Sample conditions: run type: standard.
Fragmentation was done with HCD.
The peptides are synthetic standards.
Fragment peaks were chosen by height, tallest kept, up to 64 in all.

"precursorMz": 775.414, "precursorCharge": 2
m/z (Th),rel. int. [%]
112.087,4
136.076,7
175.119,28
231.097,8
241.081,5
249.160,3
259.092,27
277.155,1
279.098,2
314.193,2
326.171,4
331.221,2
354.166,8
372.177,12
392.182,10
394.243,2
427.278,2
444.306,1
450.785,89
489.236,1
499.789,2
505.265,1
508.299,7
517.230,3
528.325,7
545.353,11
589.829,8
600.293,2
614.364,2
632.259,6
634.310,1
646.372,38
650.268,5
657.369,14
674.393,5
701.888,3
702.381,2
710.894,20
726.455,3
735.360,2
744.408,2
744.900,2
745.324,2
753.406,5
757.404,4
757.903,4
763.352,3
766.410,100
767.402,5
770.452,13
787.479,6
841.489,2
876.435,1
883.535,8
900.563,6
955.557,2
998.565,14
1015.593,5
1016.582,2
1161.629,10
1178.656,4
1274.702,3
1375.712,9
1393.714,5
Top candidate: EELYDLLETLRR, probability 0.99
Measured neutral mass: 1548.813 Da | Residues whose order the peaks leave open: none
Assigned peaks:
y1 +R 175.119
y2 +R 331.221
y3 +L 444.306
y4 +T 545.353
y5 +E 674.393
y6 +L 787.479
y6^2 394.243
y7 +L 900.563
y7^2 450.785
y8 +D 1015.593
y8^2 508.299
y9 +Y 1178.656
y9^2 589.829
y10^2 +L 646.372
y11^2 +E 710.894
b2 +EE 259.092
b3 +L 372.177
b5 +YD 650.268
b6 +L 763.352
b7 +L 876.435
b11 1375.712
y2-NH3 314.193
y3-NH3 427.278
y4-NH3 528.325
y5-NH3 657.369
y6-NH3 770.452
y7-NH3 883.535
y8-NH3 998.565
y8-NH3^2 499.789
y9-NH3 1161.629
y10-NH3 1274.702
y11-H2O^2 701.888
y11-NH3^2 702.381
b2-H2O 241.081
b3-H2O 354.166
b4-H2O 517.230
b5-H2O 632.259
a2 231.097
a6 735.360
p-H2O^2 766.410
int LY-CO 249.160
int LY 277.155
int YD 279.098
int LYD 392.182
int LYDL 505.265
imm R-NH3 112.087
imm Y 136.076